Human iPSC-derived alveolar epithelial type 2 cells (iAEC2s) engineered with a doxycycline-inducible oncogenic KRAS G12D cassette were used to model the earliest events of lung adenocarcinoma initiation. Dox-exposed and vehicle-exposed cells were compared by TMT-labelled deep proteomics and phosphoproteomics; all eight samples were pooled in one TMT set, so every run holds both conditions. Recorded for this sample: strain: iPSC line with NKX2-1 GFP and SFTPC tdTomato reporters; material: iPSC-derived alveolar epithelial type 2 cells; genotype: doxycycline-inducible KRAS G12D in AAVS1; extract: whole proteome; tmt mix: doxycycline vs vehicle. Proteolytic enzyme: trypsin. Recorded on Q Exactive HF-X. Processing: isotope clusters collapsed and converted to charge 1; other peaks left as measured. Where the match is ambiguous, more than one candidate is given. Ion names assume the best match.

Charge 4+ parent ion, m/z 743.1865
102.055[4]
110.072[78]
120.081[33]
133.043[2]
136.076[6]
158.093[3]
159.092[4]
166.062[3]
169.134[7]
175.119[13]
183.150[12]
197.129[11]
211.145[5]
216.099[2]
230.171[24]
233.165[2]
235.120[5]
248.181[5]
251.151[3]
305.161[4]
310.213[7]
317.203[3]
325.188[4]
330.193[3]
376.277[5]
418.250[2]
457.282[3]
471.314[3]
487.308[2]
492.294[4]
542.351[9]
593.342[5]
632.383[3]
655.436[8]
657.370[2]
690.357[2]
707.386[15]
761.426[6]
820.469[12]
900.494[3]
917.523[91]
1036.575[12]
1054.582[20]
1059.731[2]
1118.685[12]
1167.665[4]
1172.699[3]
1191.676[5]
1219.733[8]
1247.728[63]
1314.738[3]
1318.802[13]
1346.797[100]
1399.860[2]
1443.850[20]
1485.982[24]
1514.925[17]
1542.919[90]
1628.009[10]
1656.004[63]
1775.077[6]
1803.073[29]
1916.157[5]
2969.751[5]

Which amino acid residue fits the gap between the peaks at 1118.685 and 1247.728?
Observed 129.043, residue mass 129.043, matched to glutamate (E).

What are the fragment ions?
175.119 y1 | 492.294 y4 | 593.342 y5 | 707.386 y6 | 820.469 y7 | 917.523 y8 | 1054.582 y9 | 1167.665 y10 | 1314.738 y11 | 317.203 b1 | 418.250 b2 | 632.383 b4 | 761.426 b5 | 1118.685 b6 | 1247.728 b7 | 1346.797 b8 | 1443.850 b9 | 1542.919 b10 | 1656.004 b11 | 1803.073 b12 | 1916.157 b13 | 158.093 y1-NH3 | 305.161 y2-NH3 | 690.357 y6-NH3 | 900.494 y8-NH3 | 1036.575 y9-H2O | 1219.733 a7 | 1318.802 a8 | 1514.925 a10 | 1628.009 a11 | 1775.077 a12 | 169.134 internal VP-CO | 183.150 internal PL-CO | 197.129 internal VP | 211.145 internal PL | 216.099 internal NT | 235.120 internal HP | 251.151 internal IH | 310.213 internal PVI | 325.188 internal PLN | 457.282 internal PVIF | 487.308 internal EK[TMT6plex] | 102.055 imm(E) | 110.072 imm(H) | 120.081 imm(F) | 230.171 cleaved tag

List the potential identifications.
[TMT6plex]-STTLEK[TMT6plex]EVPVIFIHPLNTGLFR
Probability correct: 99%

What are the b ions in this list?
b1, b2, b4, b5, b6, b7, b8, b9, b10, b11, b12 and b13.

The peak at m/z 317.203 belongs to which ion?
At m/z 317.203: b1, corresponding to the first residue (S), charge 1+.

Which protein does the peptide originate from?
Ral GTPase-activating protein subunit beta (RALGAPB, Q86X10), residues 1382 to 1403.

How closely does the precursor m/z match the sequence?
m/z calculated: 743.1862. Resulting error: +0.4 ppm.